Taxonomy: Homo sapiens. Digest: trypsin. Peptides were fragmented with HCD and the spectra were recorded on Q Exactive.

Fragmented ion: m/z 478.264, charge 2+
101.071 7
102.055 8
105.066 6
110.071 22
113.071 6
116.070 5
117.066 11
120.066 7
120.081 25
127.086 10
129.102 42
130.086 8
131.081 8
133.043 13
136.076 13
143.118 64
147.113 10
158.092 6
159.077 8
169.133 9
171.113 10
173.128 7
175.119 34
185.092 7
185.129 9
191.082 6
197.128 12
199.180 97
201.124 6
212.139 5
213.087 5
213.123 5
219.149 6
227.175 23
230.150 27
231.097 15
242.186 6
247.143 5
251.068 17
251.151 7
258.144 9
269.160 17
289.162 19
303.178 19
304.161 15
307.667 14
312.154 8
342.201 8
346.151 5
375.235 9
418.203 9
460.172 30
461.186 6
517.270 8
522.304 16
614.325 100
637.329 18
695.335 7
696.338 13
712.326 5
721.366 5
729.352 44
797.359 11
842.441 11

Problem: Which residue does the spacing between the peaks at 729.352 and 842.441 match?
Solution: The residue mass of leucine or isoleucine (L/I) is 113.084, which matches the gap of 113.089.

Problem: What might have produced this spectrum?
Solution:
  IIDPNDLR 0.98

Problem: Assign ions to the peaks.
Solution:
m/z 175.119: y1
m/z 517.270: y4
m/z 614.325: y5
m/z 307.667: y5++
m/z 729.352: y6
m/z 842.441: y7
m/z 227.175: b2
m/z 342.201: b3
m/z 158.092: y1-NH3
m/z 712.326: y6-NH3
m/z 199.180: a2

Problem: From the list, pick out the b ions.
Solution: b2 and b3.

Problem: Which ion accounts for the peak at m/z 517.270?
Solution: You are looking at y4 at m/z 517.270, which corresponds to the last 4 residues (NDLR), charge 1+.

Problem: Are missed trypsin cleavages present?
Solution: No missed sites.

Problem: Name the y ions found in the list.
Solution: y1, y4, y5, y6 and y7.